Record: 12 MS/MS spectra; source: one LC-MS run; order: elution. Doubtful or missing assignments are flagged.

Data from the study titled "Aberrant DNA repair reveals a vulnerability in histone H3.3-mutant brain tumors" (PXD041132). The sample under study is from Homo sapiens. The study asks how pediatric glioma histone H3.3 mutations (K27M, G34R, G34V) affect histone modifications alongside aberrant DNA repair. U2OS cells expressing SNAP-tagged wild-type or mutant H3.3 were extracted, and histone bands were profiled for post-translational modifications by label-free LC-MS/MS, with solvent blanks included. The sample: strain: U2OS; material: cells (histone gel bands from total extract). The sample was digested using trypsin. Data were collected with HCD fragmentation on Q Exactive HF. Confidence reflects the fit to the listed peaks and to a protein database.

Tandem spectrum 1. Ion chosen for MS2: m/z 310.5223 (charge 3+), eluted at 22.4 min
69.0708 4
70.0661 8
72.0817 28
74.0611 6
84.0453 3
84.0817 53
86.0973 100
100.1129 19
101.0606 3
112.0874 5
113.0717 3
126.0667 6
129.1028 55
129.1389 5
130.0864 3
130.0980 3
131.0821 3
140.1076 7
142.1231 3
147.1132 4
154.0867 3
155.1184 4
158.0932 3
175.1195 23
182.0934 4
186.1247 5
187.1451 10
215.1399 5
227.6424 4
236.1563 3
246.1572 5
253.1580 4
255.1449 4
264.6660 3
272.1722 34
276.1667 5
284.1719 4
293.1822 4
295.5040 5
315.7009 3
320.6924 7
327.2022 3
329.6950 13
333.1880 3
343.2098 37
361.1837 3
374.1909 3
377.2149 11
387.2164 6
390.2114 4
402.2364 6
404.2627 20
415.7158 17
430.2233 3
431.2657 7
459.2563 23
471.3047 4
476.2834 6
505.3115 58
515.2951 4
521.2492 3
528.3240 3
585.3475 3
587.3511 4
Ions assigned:
* 175.12 = y1 +R
* 272.17 = y2 +P
* 343.21 = y3 +A
* 471.30 = y4 +K
* 236.16 = y4(2+)
* 528.32 = y5 +G
* 264.67 = y5(2+)
* 585.35 = y6 +G
* 387.22 = y8(2+) +ST
* 402.24 = b4
* 459.26 = b5 +G
* 587.35 = b6 +K
* 329.70 = b7(2+) +A
* 158.09 = y1-17
* 255.14 = y2-17
* 227.64 = y4-17(2+)
* 327.20 = b3-18
* 320.69 = b7-18(2+)
* 129.14 = a1
* 70.07 = P immonium
* 74.06 = T immonium
* 84.08 = K-17 immonium
* 112.09 = R-17 immonium
Proposed sequence: K(+28.03)STGGKAPR
Confidence in the match: 65%
Alternative assignments: (+28.03)-KSTGGKAPR [15%]
Positional isomers that this scan does not fully resolve.

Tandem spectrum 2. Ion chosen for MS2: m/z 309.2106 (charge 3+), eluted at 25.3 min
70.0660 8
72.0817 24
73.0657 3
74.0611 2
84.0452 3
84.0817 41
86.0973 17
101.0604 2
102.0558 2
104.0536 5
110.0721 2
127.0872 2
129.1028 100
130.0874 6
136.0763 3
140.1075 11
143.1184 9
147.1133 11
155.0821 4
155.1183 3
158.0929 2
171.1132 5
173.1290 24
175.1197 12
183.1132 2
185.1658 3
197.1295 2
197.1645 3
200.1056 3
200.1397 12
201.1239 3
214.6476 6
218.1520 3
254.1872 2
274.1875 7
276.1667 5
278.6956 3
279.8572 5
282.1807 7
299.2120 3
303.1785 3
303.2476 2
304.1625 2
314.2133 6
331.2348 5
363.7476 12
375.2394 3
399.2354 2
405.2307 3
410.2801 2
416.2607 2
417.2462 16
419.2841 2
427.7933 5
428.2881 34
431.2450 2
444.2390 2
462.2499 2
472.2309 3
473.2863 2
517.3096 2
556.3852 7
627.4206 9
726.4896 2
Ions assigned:
* 147.11 = y1 +K
* 74.06 = y1(2+)
* 331.23 = y2 +K(+56.03)
* 428.29 = y3 +P
* 214.65 = y3(2+)
* 556.39 = y4 +K
* 278.70 = y4(2+)
* 627.42 = y5 +A
* 314.21 = y5(2+)
* 726.49 = y6 +V
* 363.75 = y6(2+)
* 427.79 = y7(2+) +K
* 200.14 = b2 +AK
* 299.21 = b3 +V
* 129.10 = y1-18
* 130.09 = y1-17
* 410.28 = y3-18
* 419.28 = y7-17(2+)
* 183.11 = b2-17
* 282.18 = b3-17
* 70.07 = P immonium
* 72.08 = V immonium
* 84.08 = K-17 immonium
Proposed sequence: AKVAKPK(+56.03)K
Confidence in the match: 90%

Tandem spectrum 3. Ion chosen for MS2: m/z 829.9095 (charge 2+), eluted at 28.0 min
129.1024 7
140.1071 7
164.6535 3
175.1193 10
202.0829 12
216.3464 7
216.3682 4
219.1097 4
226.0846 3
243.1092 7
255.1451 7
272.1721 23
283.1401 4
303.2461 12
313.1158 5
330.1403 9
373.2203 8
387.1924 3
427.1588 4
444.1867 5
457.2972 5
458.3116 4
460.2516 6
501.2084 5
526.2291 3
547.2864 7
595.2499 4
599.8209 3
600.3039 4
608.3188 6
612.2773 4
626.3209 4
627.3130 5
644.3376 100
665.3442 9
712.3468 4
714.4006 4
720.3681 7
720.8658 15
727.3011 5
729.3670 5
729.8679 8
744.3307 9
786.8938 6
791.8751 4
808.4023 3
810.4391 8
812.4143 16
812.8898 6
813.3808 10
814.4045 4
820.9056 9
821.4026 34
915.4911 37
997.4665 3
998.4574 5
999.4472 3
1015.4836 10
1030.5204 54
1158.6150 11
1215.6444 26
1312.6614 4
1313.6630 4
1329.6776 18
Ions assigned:
* 175.12 = y1 +R
* 272.17 = y2 +P
* 373.22 = y3 +T
* 460.25 = y4 +S
* 547.29 = y5 +S
* 644.34 = y6 +P
* 915.49 = y8 +SK(+56.03)
* 1030.52 = y9 +D
* 1158.62 = y10 +K
* 1215.64 = y11 +G
* 608.32 = y11(2+)
* 1329.68 = y12 +N
* 665.34 = y12(2+)
* 729.37 = y13(2+) +Q
* 202.08 = b2 +SN
* 330.14 = b3 +Q
* 444.19 = b4 +N
* 501.21 = b5 +G
* 744.33 = b7 +KD
* 1015.48 = b9 +SK(+56.03)
* 255.15 = y2-17
* 626.32 = y6-18
* 627.31 = y6-17
* 1312.66 = y12-17
* 720.37 = y13-18(2+)
* 720.87 = y13-17(2+)
* 313.12 = b3-17
* 427.16 = b4-17
* 612.28 = b6-17
* 727.30 = b7-17
* 997.47 = b9-18
* 998.46 = b9-17
* 820.91 = p-18(2+)
* 821.40 = p-17(2+)
* 243.11 = internal-NQ
* 729.87 = y13(2+) isotope
* 1313.66 = y12-17 isotope
Proposed sequence: SNQNGKDSK(+56.03)PSSTPR
Confidence in the match: 90%

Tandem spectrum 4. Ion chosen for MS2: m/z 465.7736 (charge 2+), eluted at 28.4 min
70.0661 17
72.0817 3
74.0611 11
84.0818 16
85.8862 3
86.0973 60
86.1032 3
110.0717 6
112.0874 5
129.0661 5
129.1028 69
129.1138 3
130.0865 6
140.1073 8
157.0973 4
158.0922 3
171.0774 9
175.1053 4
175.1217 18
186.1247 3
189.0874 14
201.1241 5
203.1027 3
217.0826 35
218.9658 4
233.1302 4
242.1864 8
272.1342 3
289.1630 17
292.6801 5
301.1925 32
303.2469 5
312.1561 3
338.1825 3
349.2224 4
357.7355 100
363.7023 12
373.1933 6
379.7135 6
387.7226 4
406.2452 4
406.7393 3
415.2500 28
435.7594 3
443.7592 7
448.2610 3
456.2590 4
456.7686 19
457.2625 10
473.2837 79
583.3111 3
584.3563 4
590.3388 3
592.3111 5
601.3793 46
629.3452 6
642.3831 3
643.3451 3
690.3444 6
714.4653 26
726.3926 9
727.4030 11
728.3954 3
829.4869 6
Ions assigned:
* 175.12 = y1 +R
* 289.16 = y2 +N
* 473.28 = y3 +K(+56.03)
* 601.38 = y4 +K
* 301.19 = y4(2+)
* 714.47 = y5 +L
* 357.74 = y5(2+)
* 829.49 = y6 +D
* 415.25 = y6(2+)
* 217.08 = b2 +TD
* 642.38 = b5 +LKK(+56.03)
* 158.09 = y1-17
* 272.13 = y2-17
* 456.26 = y3-17
* 584.36 = y4-17
* 292.68 = y4-17(2+)
* 349.22 = y5-17(2+)
* 406.25 = y6-18(2+)
* 406.74 = y6-17(2+)
* 312.16 = b3-18
* 74.06 = a1
* 189.09 = a2
* 456.77 = p-18(2+)
* 457.26 = p-17(2+)
* 242.19 = internal-LK
* 84.08 = K-17 immonium
* 86.10 = L/I immonium
* 112.09 = R-17 immonium
* 129.11 = R immonium
Proposed sequence: TDLKK(+56.03)NR
Confidence in the match: 90%

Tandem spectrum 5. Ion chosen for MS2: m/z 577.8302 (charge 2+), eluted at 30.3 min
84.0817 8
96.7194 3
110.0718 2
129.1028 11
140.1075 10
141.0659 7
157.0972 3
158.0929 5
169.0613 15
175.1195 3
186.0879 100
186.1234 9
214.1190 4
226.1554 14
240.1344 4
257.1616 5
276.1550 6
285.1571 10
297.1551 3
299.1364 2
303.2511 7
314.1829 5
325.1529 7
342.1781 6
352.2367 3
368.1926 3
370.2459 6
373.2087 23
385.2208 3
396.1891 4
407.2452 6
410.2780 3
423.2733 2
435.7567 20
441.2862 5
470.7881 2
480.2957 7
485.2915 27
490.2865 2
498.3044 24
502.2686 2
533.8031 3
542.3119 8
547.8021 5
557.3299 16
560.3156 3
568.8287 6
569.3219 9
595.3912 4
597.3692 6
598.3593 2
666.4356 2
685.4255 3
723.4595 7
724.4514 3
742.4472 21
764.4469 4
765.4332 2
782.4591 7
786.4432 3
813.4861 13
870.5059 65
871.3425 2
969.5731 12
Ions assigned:
* 276.16 = y2 +KE
* 373.21 = y3 +P
* 557.33 = y4 +K(+56.03)
* 685.43 = y5 +K
* 742.45 = y6 +G
* 813.49 = y7 +A
* 407.25 = y7(2+)
* 870.51 = y8 +G
* 435.76 = y8(2+)
* 969.57 = y9 +V
* 485.29 = y9(2+)
* 542.31 = y10(2+) +N
* 186.09 = b2 +AN
* 285.16 = b3 +V
* 342.18 = b4 +G
* 782.46 = b8
* 533.80 = y10-17(2+)
* 169.06 = b2-17
* 325.15 = b4-17
* 396.19 = b5-17
* 764.45 = b8-18
* 765.43 = b8-17
* 158.09 = a2
* 257.16 = a3
* 314.18 = a4
* 568.83 = p-18(2+)
* 569.32 = p-17(2+)
* 129.10 = internal-VG-28
* 157.10 = internal-VG
* 186.12 = internal-GK
* 214.12 = internal-NV
* 226.16 = internal-PK
* 370.25 = internal-GKK(+56.03)
* 410.28 = internal-KK(+56.03)P
* 441.29 = internal-AGKK(+56.03)
* 84.08 = K-17 immonium
Proposed sequence: ANVGAGKK(+56.03)PKE
Confidence in the match: 90%

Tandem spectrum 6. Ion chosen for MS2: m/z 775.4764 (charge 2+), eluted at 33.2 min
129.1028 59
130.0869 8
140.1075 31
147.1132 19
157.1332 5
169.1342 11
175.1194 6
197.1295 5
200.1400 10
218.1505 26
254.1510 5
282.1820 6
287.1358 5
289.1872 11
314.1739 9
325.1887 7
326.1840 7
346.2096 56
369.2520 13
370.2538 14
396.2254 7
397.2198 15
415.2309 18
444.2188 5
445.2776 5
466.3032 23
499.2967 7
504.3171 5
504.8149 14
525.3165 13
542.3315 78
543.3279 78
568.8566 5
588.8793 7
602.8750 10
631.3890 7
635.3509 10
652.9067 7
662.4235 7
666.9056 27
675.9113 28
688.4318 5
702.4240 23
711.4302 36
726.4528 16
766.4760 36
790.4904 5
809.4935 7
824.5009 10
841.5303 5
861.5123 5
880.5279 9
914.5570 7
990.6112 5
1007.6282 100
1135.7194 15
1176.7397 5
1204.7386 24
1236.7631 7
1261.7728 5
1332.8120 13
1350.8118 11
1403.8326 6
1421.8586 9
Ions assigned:
* 147.11 = y1 +K
* 218.15 = y2 +A
* 289.19 = y3 +A
* 346.21 = y4 +G
* 445.28 = y5 +V
* 542.33 = y6 +P
* 726.45 = y7 +K(+56.03)
* 1007.63 = y9 +PK(+56.03)
* 504.32 = y9(2+)
* 1135.72 = y10 +K
* 1236.76 = y11 +T
* 1350.81 = y13 +GG
* 675.91 = y13(2+)
* 1421.86 = y14 +A
* 711.43 = y14(2+)
* 200.14 = b2 +KA
* 415.23 = b5 +GGT
* 543.33 = b6 +K
* 824.50 = b8 +PK(+56.03)
* 504.81 = b9(2+) +K(+56.03)
* 1204.74 = b11 +PV
* 602.88 = b11(2+)
* 1261.77 = b12 +G
* 631.39 = b12(2+)
* 1332.81 = b13 +A
* 666.91 = b13(2+)
* 1403.83 = b14 +A
* 702.42 = b14(2+)
* 129.10 = y1-18
* 130.09 = y1-17
* 397.22 = b5-18
* 525.32 = b6-18
* 990.61 = b9-18
* 766.48 = p-18(2+)
* 169.13 = internal-PV-28
* 197.13 = internal-PV
* 254.15 = internal-PVG
* 282.18 = internal-PK(+56.03)
* 287.14 = internal-AGGT
* 325.19 = internal-PVGA
* 369.25 = internal-K(+56.03)K(+56.03)
* 396.23 = internal-PVGAA
* 466.30 = internal-PK(+56.03)K(+56.03)
* 662.42 = internal-PK(+56.03)K(+56.03)PV
Proposed sequence: KAGGTKPK(+56.03)K(+56.03)PVGAAK
Confidence in the match: 90%

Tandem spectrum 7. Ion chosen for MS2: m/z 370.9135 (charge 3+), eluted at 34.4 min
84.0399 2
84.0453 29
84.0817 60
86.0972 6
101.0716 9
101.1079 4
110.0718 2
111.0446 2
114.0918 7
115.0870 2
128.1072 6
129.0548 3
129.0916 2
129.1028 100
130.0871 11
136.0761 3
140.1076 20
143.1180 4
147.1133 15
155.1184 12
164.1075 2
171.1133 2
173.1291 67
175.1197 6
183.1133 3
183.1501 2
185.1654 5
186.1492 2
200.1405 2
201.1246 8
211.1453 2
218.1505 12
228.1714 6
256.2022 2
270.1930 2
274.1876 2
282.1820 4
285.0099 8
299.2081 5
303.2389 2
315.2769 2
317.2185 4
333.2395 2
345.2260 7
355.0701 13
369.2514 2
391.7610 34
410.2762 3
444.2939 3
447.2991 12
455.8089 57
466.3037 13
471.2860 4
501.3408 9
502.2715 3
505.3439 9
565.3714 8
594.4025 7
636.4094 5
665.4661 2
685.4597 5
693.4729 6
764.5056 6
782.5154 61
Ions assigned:
* 147.11 = y1 +K
* 218.15 = y2 +A
* 317.22 = y3 +V
* 501.34 = y4 +K(+56.03)
* 685.46 = y5 +K(+56.03)
* 782.52 = y6 +P
* 391.76 = y6(2+)
* 455.81 = y7(2+) +K
* 505.34 = y8(2+) +V
* 201.12 = b2 +TV
* 447.30 = b7(2+)
* 129.10 = y1-18
* 130.09 = y1-17
* 200.14 = y2-18
* 299.21 = y3-18
* 183.11 = b2-18
* 173.13 = a2
* 143.12 = internal-VA-28
* 171.11 = internal-VA
* 228.17 = internal-VK
* 282.18 = internal-PK(+56.03)
* 369.25 = internal-K(+56.03)K(+56.03)
* 410.28 = internal-KPK(+56.03)
* 466.30 = internal-PK(+56.03)K(+56.03)
* 565.37 = internal-PK(+56.03)K(+56.03)V
* 594.40 = internal-KPK(+56.03)K(+56.03)
* 636.41 = internal-PK(+56.03)K(+56.03)VA
* 84.08 = K-17 immonium
* 101.11 = K immonium
Proposed sequence: TVKPK(+56.03)K(+56.03)VAK
Confidence in the match: 85%

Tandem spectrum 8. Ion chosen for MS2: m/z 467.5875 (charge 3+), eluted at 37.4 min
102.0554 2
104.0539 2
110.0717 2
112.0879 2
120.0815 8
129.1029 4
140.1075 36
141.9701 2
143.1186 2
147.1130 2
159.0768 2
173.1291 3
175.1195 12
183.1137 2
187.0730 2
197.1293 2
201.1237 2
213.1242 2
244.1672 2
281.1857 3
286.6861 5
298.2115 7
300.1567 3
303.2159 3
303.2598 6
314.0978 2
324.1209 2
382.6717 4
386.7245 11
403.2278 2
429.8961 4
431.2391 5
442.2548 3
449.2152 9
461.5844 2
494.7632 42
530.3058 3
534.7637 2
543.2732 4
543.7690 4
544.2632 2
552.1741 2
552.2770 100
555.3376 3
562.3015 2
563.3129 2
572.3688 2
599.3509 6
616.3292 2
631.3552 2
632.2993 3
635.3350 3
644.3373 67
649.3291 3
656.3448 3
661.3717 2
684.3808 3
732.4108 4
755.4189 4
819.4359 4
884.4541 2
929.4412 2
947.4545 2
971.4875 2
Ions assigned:
* 175.12 = y1 +R
* 572.37 = y4 +LQR
* 286.69 = y4(2+)
* 386.72 = y6(2+) +AE
* 494.76 = y8(2+) +SE
* 552.28 = y9(2+) +D
* 644.34 = y10(2+) +K(+56.03)
* 429.90 = y10(3+)
* 298.21 = b2 +LK(+56.03)
* 442.25 = y3-17
* 555.34 = y4-17
* 684.38 = y5-17
* 755.42 = y6-17
* 884.45 = y7-17
* 971.49 = y8-17
* 543.27 = y9-18(2+)
* 543.77 = y9-17(2+)
* 635.34 = y10-18(2+)
* 281.19 = b2-17
* 461.58 = p-18(3+)
* 300.16 = internal-K(+56.03)D
* 102.06 = E immonium
* 112.09 = R-17 immonium
Proposed sequence: LK(+56.03)DSEAELQRR
Confidence in the match: 90%

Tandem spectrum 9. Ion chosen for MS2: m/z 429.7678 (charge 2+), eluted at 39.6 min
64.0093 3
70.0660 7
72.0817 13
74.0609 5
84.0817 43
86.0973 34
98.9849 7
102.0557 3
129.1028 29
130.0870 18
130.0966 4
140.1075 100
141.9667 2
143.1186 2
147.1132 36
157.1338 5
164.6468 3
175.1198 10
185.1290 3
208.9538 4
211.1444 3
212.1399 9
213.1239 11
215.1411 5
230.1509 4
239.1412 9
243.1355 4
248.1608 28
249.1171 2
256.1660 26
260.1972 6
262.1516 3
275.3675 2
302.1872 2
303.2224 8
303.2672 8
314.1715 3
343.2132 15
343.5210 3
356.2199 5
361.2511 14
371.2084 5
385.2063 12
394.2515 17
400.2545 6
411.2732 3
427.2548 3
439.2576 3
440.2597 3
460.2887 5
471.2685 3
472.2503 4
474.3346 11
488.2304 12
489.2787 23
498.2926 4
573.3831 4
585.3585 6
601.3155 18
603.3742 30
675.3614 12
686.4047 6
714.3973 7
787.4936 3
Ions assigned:
* 147.11 = y1 +K
* 248.16 = y2 +T
* 361.25 = y3 +L
* 474.33 = y4 +I
* 603.37 = y5 +E
* 302.19 = y5(2+)
* 787.49 = y6 +K(+56.03)
* 394.25 = y6(2+)
* 256.17 = b2 +AK(+56.03)
* 385.21 = b3 +E
* 498.29 = b4 +I
* 129.10 = y1-18
* 130.09 = y1-17
* 230.15 = y2-18
* 585.36 = y5-18
* 239.14 = b2-17
* 356.22 = internal-EIL
* 427.25 = internal-K(+56.03)EI
* 74.06 = T immonium
* 84.08 = K-17 immonium
* 86.10 = L/I immonium
* 102.06 = E immonium
Proposed sequence: AK(+56.03)EILTK
Confidence in the match: 90%

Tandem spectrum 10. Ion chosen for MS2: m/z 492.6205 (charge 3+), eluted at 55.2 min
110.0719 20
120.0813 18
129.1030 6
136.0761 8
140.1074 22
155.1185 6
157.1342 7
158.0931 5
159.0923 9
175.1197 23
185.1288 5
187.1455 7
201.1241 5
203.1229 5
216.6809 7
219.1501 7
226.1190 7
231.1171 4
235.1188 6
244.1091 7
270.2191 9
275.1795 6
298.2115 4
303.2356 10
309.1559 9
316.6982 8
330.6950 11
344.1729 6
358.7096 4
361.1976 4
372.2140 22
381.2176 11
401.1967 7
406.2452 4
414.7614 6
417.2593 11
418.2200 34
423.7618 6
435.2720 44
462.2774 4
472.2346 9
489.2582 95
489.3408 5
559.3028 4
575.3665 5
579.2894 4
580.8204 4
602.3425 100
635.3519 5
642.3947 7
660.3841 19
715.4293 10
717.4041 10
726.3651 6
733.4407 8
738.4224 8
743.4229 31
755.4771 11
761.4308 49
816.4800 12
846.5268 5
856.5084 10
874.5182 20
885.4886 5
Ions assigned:
* 175.12 = y1 +R
* 361.20 = y2 +W
* 418.22 = y3 +G
* 489.26 = y4 +A
* 602.34 = y5 +I
* 715.43 = y6 +I
* 816.48 = y7 +T
* 298.21 = b2 +K(+56.03)I
* 435.27 = b3 +H
* 660.38 = b5 +PQ
* 330.70 = b5(2+)
* 761.43 = b6 +T
* 381.22 = b6(2+)
* 874.52 = b7 +I
* 158.09 = y1-17
* 344.17 = y2-17
* 401.20 = y3-17
* 472.23 = y4-17
* 580.82 = y10-18(2+)
* 417.26 = b3-18
* 743.42 = b6-18
* 372.21 = b6-18(2+)
* 856.51 = b7-18
* 157.13 = a1
* 270.22 = a2
* 733.44 = a6
* 846.53 = a7
* 185.13 = internal-IA
* 226.12 = internal-PQ
* 235.12 = internal-HP
* 244.11 = internal-GW
* 110.07 = H immonium
* 159.09 = W immonium
Proposed sequence: K(+56.03)IHPQTIIAGWR
Confidence in the match: 70%
Alternative assignments: (+56.03)-KIHPQTIIAGWR [20%]
Positional isomers that this scan does not fully resolve.

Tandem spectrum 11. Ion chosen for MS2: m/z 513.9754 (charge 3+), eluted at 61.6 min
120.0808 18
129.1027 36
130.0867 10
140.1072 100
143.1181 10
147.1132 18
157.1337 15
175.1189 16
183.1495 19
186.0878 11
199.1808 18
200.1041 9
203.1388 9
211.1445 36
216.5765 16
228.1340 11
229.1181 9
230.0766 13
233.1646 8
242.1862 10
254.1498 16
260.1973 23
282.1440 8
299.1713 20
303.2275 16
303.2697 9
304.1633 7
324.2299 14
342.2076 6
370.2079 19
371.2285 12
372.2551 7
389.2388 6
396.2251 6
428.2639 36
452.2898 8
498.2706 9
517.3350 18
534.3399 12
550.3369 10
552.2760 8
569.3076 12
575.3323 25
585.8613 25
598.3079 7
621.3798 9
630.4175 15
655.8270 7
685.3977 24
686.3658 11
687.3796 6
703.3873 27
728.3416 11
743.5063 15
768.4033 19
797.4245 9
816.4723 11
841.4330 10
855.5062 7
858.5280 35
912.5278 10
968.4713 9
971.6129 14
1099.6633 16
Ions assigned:
* 147.11 = y1 +K
* 260.20 = y2 +L
* 389.24 = y3 +E
* 517.34 = y4 +K
* 630.42 = y5 +L
* 743.51 = y6 +L
* 372.26 = y6(2+)
* 858.53 = y7 +D
* 971.61 = y8 +L
* 1099.66 = y10 +GA
* 550.34 = y10(2+)
* 585.86 = y11(2+) +A
* 621.38 = y12(2+) +A
* 299.17 = b2 +K(+56.03)N
* 370.21 = b3 +A
* 498.27 = b5 +AG
* 569.31 = b6 +A
* 797.42 = b8 +LD
* 129.10 = y1-18
* 130.09 = y1-17
* 242.19 = y2-18
* 371.23 = y3-18
* 282.14 = b2-17
* 552.28 = b6-17
* 157.13 = a1
* 342.21 = a3
* 200.10 = internal-AAG
Proposed sequence: K(+56.03)NAAGALDLLKELK
Confidence in the match: 70%
Alternative assignments: (+56.03)-KNAAGALDLLKELK [20%]
Positional isomers that this scan does not fully resolve.

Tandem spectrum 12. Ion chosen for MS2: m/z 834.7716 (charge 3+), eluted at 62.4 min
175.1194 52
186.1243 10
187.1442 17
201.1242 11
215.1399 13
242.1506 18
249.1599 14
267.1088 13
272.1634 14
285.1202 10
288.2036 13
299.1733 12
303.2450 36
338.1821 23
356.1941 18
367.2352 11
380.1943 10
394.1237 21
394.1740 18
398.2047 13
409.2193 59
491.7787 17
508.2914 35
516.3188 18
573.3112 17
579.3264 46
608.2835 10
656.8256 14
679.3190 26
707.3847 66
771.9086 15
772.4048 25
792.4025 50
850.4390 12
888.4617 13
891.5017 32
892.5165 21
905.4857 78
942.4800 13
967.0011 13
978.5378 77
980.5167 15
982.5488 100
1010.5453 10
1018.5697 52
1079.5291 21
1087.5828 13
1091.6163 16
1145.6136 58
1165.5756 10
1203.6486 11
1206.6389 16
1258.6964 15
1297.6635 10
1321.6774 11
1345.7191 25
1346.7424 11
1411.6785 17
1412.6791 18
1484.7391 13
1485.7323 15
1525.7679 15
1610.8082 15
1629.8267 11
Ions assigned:
* 175.12 = y1 +R
* 338.18 = y2 +Y
* 409.22 = y3 +A
* 508.29 = y4 +V
* 579.33 = y5 +A
* 707.38 = y6 +Q
* 891.50 = y7 +K(+56.03)
* 978.54 = y8 +S
* 1091.62 = y9 +L
* 1206.64 = y10 +D
* 1321.68 = y11 +D
* 1484.74 = y12 +Y
* 608.28 = b5
* 679.32 = b6 +A
* 792.40 = b7 +L
* 905.49 = b8 +I
* 1018.57 = b9 +I
* 1411.68 = b12 +YDD
* 888.46 = b8-17
* 201.12 = internal-LS
* 242.15 = internal-GK(+56.03)
* 272.16 = internal-SK(+56.03)
* 299.17 = internal-QAV
* 356.19 = internal-NGK(+56.03)
* 394.12 = internal-YDD
* 1412.68 = b12 isotope
* 1485.73 = y12 isotope
Proposed sequence: DNGK(+56.03)HALIIYDDLSK(+56.03)QAVAYR
Confidence in the match: 90%